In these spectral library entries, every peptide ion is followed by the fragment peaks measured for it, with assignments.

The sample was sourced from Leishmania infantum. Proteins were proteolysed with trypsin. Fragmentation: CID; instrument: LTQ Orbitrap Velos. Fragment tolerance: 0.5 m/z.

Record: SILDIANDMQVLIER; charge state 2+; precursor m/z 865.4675
* 304.4 | 25 "y2"
* 411.3 | 14 "b4-H2O"
* 417.3 | 49 "y3"
* 514.2 | 11
* 524.3 | 17 "b5-H2O"
* 530.3 | 57 "y4"
* 531.4 | 19 "y4 13C"
* 532.3 | 19
* 595.3 | 20
* 596.4 | 17
* 613.4 | 15 "b6"
* 629.5 | 32 "y5"
* 630.6 | 15 "y5 13C"
* 709.6 | 13
* 727.4 | 14
* 757.6 | 58 "y6"
* 759.7 | 15
* 765.8 | 37 "y13 2+"
* 802.1 | 12
* 813.7 | 14
* 825.5 | 18 "b8-NH3"
* 834.8 | 21
* 843.3 | 24
* 848.7 | 14
* 851.0 | 42
* 857.0 | 57
* 888.6 | 27 "y7"
* 889.7 | 17 "y7 13C"
* 890.8 | 14
* 908.0 | 16
* 910.8 | 30
* 915.8 | 34
* 935.8 | 20
* 944.6 | 16
* 955.2 | 29
* 957.7 | 12
* 994.5 | 19
* 1003.7 | 19 "y8"
* 1004.9 | 13 "y8 13C"
* 1100.9 | 19
* 1101.9 | 13
* 1102.7 | 13
* 1115.7 | 18
* 1117.8 | 100 "y9"
* 1118.8 | 30 "y9 13C"
* 1119.8 | 19
* 1183.8 | 15
* 1185.0 | 16
* 1188.7 | 81 "y10"
* 1189.8 | 57 "y10 13C"
* 1190.7 | 17
* 1200.7 | 53 "b11"
* 1201.7 | 24 "b11 13C"
* 1227.9 | 15
* 1295.9 | 21
* 1296.8 | 25 "b12-NH3"
* 1313.8 | 23 "b12"
* 1314.8 | 16 "b12 13C"
* 1411.0 | 12
* 1417.0 | 21 "y12"
* 1426.9 | 25 "b13"
* 1427.7 | 20 "b13 13C"
* 1428.8 | 14
* 1556.0 | 25 "b14"
Conf.: high, 99%

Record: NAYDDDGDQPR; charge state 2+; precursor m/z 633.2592
* 272.2 | 20 "y2"
* 349.3 | 11 "b3"
* 350.2 | 7
* 371.4 | 9
* 380.2 | 7
* 399.3 | 10
* 400.3 | 9
* 404.2 | 14
* 405.1 | 10
* 406.1 | 44
* 407.2 | 10
* 464.3 | 7 "b4"
* 478.3 | 9
* 482.3 | 13
* 483.3 | 8
* 500.3 | 11
* 513.3 | 7
* 525.9 | 13
* 527.2 | 10
* 528.0 | 11
* 540.8 | 25 "y9 2+"
* 547.1 | 8
* 560.6 | 7
* 562.2 | 7 "b5-NH3"
* 569.7 | 13
* 570.9 | 13
* 572.3 | 12 "y5"
* 573.3 | 14
* 575.3 | 9
* 576.3 | 7
* 579.5 | 22 "b5"
* 580.5 | 13
* 581.4 | 7
* 584.6 | 10
* 597.4 | 60
* 598.4 | 20
* 600.4 | 11
* 602.6 | 7
* 603.5 | 10
* 609.8 | 8
* 611.4 | 20
* 614.3 | 31
* 615.2 | 37
* 616.1 | 55
* 617.2 | 17
* 618.5 | 8
* 619.4 | 8
* 621.3 | 11
* 623.6 | 44
* 624.4 | 100 "prec-H2O 2+"
* 625.5 | 29
* 687.6 | 11 "y6"
* 688.5 | 8
* 788.3 | 7
* 802.5 | 13 "y7"
* 868.5 | 10
* 869.5 | 9
* 917.4 | 55 "y8"
* 918.4 | 21 "y8 13C"
* 994.5 | 16 "b9"
* 995.6 | 7 "b9 13C"
* 1080.5 | 45 "y9"
* 1081.5 | 25 "y9 13C"
* 1082.5 | 8
Conf.: high, 99%

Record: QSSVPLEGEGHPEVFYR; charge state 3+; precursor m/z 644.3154
* 339.3 | 2
* 357.3 | 5
* 367.3 | 4
* 384.4 | 4
* 385.3 | 6
* 406.0 | 2
* 458.4 | 3
* 465.6 | 3
* 488.4 | 2
* 494.4 | 8
* 495.5 | 5
* 502.9 | 7
* 510.9 | 32 "y13 3+"
* 537.0 | 2
* 538.4 | 6
* 543.8 | 2
* 552.2 | 4
* 552.9 | 4
* 555.3 | 3
* 561.6 | 2
* 567.3 | 2
* 588.0 | 2
* 593.0 | 2
* 594.2 | 2
* 596.1 | 5
* 596.9 | 2
* 601.9 | 3
* 609.6 | 3
* 610.5 | 16
* 614.0 | 5
* 615.1 | 17
* 616.0 | 3
* 618.5 | 3
* 619.5 | 2
* 623.3 | 4
* 624.3 | 4
* 625.4 | 3
* 626.4 | 6
* 627.2 | 4
* 628.2 | 4
* 629.1 | 2
* 630.2 | 3
* 632.5 | 15
* 633.3 | 13
* 634.7 | 2
* 635.6 | 10
* 636.6 | 9
* 638.5 | 41 "prec-H2O 3+"
* 660.3 | 4
* 666.6 | 3
* 716.8 | 2
* 748.6 | 3
* 765.7 | 100 "y13 2+"
* 766.6 | 28
* 810.5 | 11 "y6"
* 811.6 | 7 "y6 13C"
* 830.7 | 2
* 858.8 | 15 "y15 2+"
* 859.6 | 5
* 876.6 | 3
* 902.3 | 2
* 909.5 | 3
* 987.6 | 6
* 989.5 | 2
Conf.: high, 99%

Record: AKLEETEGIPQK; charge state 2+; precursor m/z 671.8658
* 226.2 | 9
* 337.3 | 6
* 372.3 | 77 "y3"
* 373.4 | 16 "y3 13C"
* 460.3 | 6
* 485.3 | 6 "y4"
* 492.7 | 5
* 542.3 | 16 "y5"
* 551.2 | 8
* 552.9 | 8
* 556.4 | 6
* 571.3 | 8 "b5"
* 595.6 | 5
* 604.2 | 7
* 609.2 | 10
* 610.3 | 5
* 618.6 | 8
* 619.7 | 11
* 627.2 | 9
* 628.4 | 18
* 629.3 | 5
* 636.5 | 22 "y11 2+"
* 637.5 | 6
* 640.9 | 10
* 642.1 | 7
* 644.9 | 35
* 652.5 | 7
* 653.5 | 34
* 654.4 | 40 "b6-H2O or y6-NH3"
* 655.3 | 18
* 656.5 | 6
* 658.6 | 27
* 661.7 | 21
* 662.6 | 45 "prec-H2O 2+"
* 663.6 | 29
* 664.5 | 8
* 710.7 | 20
* 711.4 | 7
* 765.4 | 12
* 766.6 | 6
* 772.5 | 20 "y7"
* 773.5 | 12 "y7 13C"
* 775.0 | 5
* 783.5 | 5 "b7-H2O"
* 801.5 | 12 "b7"
* 858.5 | 7 "b8"
* 901.5 | 27 "y8"
* 902.5 | 10 "y8 13C"
* 905.5 | 15
* 953.6 | 11 "b9-H2O"
* 954.5 | 6
* 955.8 | 5
* 971.5 | 100 "b9"
* 972.5 | 56 "b9 13C"
* 973.5 | 13
* 984.5 | 11
* 1030.5 | 33 "y9"
* 1031.5 | 14 "y9 13C"
* 1032.5 | 5
* 1143.6 | 50 "y10"
* 1144.6 | 26 "y10 13C"
* 1145.6 | 8
* 1196.6 | 7 "b11"
* 1197.6 | 5 "b11 13C"
Conf.: high, 99%

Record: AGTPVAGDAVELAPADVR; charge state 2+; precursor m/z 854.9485
* 274.2 | 19 "y2"
* 479.3 | 6 "b6-H2O"
* 557.3 | 100 "y5"
* 558.3 | 23 "y5 13C"
* 628.4 | 52 "y6"
* 629.5 | 12 "y6 13C"
* 651.3 | 9 "b8-H2O"
* 706.4 | 7
* 712.3 | 22
* 713.9 | 43
* 716.6 | 8
* 722.5 | 13 "b9-H2O"
* 740.6 | 85 "y15 2+ or b9"
* 741.5 | 28
* 742.5 | 9
* 754.8 | 10
* 782.3 | 17
* 791.1 | 12 "y16 2+"
* 818.8 | 7
* 821.4 | 17 "b10-H2O"
* 822.6 | 9 "b10-H2O 13C"
* 823.8 | 11
* 824.7 | 7
* 828.6 | 8
* 836.4 | 14
* 837.4 | 11
* 839.5 | 10 "b10"
* 845.8 | 34 "prec-H2O 2+"
* 846.5 | 10
* 870.6 | 41 "y8"
* 871.6 | 12 "y8 13C"
* 880.7 | 6
* 914.6 | 19
* 950.6 | 8 "b11-H2O"
* 968.8 | 10
* 969.6 | 21 "y9"
* 970.6 | 11 "y9 13C"
* 985.6 | 16
* 986.6 | 11
* 1015.8 | 8
* 1040.7 | 20 "y10"
* 1041.7 | 7 "y10 13C"
* 1063.7 | 29 "b12-H2O"
* 1064.7 | 9 "b12-H2O 13C"
* 1080.6 | 9
* 1081.6 | 25 "b12"
* 1082.7 | 14 "b12 13C"
* 1102.7 | 17
* 1117.9 | 7
* 1134.6 | 49 "b13-H2O"
* 1135.6 | 25 "b13-H2O 13C"
* 1136.7 | 11
* 1152.6 | 60 "b13"
* 1153.6 | 24 "b13 13C"
* 1155.9 | 6 "y11"
* 1156.7 | 11
* 1157.9 | 7
* 1201.7 | 12
* 1212.7 | 34 "y12"
* 1213.7 | 15 "y12 13C"
* 1283.7 | 12 "y13"
* 1426.8 | 63
* 1435.7 | 9 "b16"
* 1436.8 | 8 "b16 13C"
Conf.: high, 99%